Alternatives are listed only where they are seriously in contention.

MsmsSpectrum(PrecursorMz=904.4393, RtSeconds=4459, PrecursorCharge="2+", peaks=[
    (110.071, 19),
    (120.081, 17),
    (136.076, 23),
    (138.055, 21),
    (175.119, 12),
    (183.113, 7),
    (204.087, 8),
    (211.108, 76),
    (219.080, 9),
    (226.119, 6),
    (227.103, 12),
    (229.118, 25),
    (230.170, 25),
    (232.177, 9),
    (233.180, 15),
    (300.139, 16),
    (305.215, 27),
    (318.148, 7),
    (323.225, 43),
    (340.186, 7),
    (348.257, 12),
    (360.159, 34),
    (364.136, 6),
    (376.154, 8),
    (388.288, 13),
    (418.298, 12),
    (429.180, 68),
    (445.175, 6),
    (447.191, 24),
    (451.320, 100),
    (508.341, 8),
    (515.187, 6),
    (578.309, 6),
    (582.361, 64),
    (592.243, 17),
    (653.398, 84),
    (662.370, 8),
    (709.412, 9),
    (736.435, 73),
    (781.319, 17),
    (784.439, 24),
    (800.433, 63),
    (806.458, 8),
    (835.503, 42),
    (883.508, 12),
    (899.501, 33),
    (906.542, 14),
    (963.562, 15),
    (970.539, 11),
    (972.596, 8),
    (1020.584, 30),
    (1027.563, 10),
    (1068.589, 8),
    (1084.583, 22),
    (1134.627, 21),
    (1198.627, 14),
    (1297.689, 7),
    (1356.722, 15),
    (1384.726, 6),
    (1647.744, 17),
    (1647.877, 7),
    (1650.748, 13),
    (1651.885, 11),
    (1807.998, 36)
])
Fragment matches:
136.076 → Y immonium
211.108 → b2-H2O
219.080 → int(MS)
229.118 → b2
300.139 → int(VMS-H2O)
305.215 → cleaved tag
318.148 → int(VMS)
360.159 → b3
429.180 → b4-H2O
447.191 → b4
451.320 → y1
582.361 → y2
592.243 → b5-H2O
653.398 → y3
736.435 → y4-CH4SO
781.319 → b7
800.433 → y4
835.503 → y5-CH4SO
899.501 → y5
906.542 → y6-CH4SO
963.562 → y7-CH4SO
970.539 → y6
1020.584 → y8-CH4SO
1027.563 → y7
1084.583 → y8
1134.627 → y9-CH4SO
1198.627 → y9
1297.689 → y10-CH4SO
1384.726 → y11-CH4SO
Putative peptide: (ac)-SVMSYNGGAVM(ox)AMK(tmtpro) - 0.99
Mass error: +0.1 ppm; Bond coverage: 12 of 13; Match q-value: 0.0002

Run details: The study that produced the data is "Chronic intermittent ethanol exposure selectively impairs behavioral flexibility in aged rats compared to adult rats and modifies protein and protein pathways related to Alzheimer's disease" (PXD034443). This sample is of Rattus norvegicus origin. Sample details: material: hippocampus; time: aged (70 weeks old at start); tmt mix: ethanol gavage and water gavage rats; fraction: 24. Digestion was done with trypsin. Mass spectrometer used: Q Exactive HF.